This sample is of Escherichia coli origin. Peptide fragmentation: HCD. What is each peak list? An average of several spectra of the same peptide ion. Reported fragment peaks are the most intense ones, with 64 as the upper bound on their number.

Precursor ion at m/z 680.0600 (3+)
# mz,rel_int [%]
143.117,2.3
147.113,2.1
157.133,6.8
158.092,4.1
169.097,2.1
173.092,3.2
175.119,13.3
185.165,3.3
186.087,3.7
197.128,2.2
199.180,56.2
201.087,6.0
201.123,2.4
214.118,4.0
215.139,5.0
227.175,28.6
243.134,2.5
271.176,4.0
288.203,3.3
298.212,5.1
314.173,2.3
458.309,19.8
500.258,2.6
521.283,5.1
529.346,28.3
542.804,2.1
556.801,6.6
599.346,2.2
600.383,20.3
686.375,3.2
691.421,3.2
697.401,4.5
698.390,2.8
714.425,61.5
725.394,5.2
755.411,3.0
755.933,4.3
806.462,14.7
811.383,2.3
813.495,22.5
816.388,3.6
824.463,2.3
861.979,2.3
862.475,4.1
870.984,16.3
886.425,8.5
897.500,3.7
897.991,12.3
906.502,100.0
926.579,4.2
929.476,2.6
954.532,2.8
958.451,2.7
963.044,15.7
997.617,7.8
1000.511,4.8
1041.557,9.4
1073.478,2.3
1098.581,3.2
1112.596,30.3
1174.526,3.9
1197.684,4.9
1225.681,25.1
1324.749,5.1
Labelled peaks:
- 175.12: y1
- 288.20: y2
- 458.31: y4
- 529.35: y5
- 600.38: y6
- 714.43: y7
- 813.50: y8
- 926.58: y9
- 997.62: y10
- 691.42: y13++
- 755.93: y14++
- 806.46: y15++
- 870.98: y16++
- 906.50: y17++
- 963.04: y18++
- 227.18: b2
- 298.21: b3
- 1041.56: b9
- 521.28: b9++
- 1112.60: b10
- 556.80: b10++
- 1225.68: b11
- 1324.75: b12
- 755.41: b14++
- 158.09: y1-NH3
- 271.18: y2-NH3
- 697.40: y7-NH3
- 861.98: y16-H2O++
- 862.48: y16-NH3++
- 897.50: y17-H2O++
- 897.99: y17-NH3++
- 954.53: y18-NH3++
- 199.18: a2
- 1197.68: a11
- 173.09: AE-CO internal
- 186.09: NA internal
- 201.09: AE internal
- 214.12: VN internal
- 314.17: LAE internal
Plausible peptides:
#1 LLAETERLDALVNAAGILR	95%
Elemental formula: C89H156N26O28 | From protein: 2,3-dihydro-2,3-dihydroxybenzoate dehydrogenase (entA, P15047) | Residues: 66-84 | Residues the ladder does not order: R7-D9, G16-I17